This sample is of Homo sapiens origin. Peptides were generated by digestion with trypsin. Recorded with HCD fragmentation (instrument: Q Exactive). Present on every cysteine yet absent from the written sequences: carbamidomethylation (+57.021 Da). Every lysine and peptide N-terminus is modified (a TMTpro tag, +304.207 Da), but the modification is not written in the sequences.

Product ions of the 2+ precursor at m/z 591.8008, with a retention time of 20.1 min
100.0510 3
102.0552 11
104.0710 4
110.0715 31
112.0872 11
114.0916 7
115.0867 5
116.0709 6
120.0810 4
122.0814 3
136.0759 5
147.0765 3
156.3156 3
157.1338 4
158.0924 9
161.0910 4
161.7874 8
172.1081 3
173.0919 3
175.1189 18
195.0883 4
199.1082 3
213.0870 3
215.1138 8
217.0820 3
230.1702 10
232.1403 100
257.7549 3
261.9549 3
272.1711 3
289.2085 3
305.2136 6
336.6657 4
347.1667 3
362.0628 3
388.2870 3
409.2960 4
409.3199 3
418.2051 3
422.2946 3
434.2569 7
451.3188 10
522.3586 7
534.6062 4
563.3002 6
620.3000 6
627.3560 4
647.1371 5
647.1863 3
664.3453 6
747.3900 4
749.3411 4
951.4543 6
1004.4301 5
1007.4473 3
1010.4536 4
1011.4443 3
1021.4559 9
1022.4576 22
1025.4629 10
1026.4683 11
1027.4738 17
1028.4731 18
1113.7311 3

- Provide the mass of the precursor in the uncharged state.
  Using (m/z − 1.00728) × 2, the mass is 1181.587 Da.

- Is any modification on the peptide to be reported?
  Modifications to report: none.

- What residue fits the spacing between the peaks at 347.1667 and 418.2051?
  Peak-to-peak difference 71.0384; matches alanine (A), residue mass 71.0371.

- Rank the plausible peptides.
    EETTADGR, probability 99%

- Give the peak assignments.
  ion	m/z
y1	175.12
y2	232.14
y3	347.17
y4	418.21
y6	620.30
y7	749.34
b1	434.26
b2	563.30
b3	664.35
b6	951.45
y1-NH3	158.09
y2-NH3	215.11
b4-H2O	747.39
imm E	102.06
imm R-NH3	112.09
tag ion	305.21

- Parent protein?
  Fatty acid-binding protein 5 (FABP5, Q01469), residues 74 to 81.

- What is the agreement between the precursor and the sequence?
  Theory gives m/z 591.7997; the error is then +1.8 ppm.

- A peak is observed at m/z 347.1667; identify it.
  m/z 347.1667 is y3: the last 3 residues (DGR), charge 1+.